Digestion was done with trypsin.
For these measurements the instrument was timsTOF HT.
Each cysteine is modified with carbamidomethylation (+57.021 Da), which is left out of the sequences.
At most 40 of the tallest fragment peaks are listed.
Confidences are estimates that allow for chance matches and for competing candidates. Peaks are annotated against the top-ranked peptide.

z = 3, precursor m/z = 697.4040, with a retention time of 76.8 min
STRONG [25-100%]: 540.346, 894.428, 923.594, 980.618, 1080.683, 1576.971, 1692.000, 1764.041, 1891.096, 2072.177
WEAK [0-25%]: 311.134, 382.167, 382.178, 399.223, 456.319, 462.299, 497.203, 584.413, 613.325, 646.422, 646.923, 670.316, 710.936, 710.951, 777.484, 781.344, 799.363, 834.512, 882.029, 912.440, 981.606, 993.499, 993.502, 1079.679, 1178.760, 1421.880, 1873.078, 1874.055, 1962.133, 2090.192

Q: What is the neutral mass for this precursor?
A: 2089.190 Da, obtained as 3 × (m/z − 1.00728).

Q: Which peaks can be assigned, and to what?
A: 311.134 -> b3-NH3; 399.223 -> int GVEL; 456.319 -> y4; 462.299 -> y8 2+; 497.203 -> b5-NH3; 540.346 -> y10 2+; 584.413 -> y5; 646.422 -> y12 2+; 646.923 -> y12 2+ iso1; 670.316 -> b7; 710.936 -> y13 2+; 781.344 -> b8-H2O; 799.363 -> b8; 882.029 -> y17 2+; 894.428 -> b9-H2O; 912.440 -> b9; 923.594 -> y8; 980.618 -> y9; 993.499 -> b10-H2O; 1079.679 -> y10; 1178.760 -> y11; 1576.971 -> y15; 1692.000 -> y16; 1873.078 -> y18-H2O; 1874.055 -> y18-NH3; 1891.096 -> y18; 1962.133 -> y19; 2090.192 -> p

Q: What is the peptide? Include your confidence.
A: QAQADGVELVVGPLEKPLVK (0.99)

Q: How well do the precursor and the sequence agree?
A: m/z calculated: 697.4000. Resulting error: +5.7 ppm.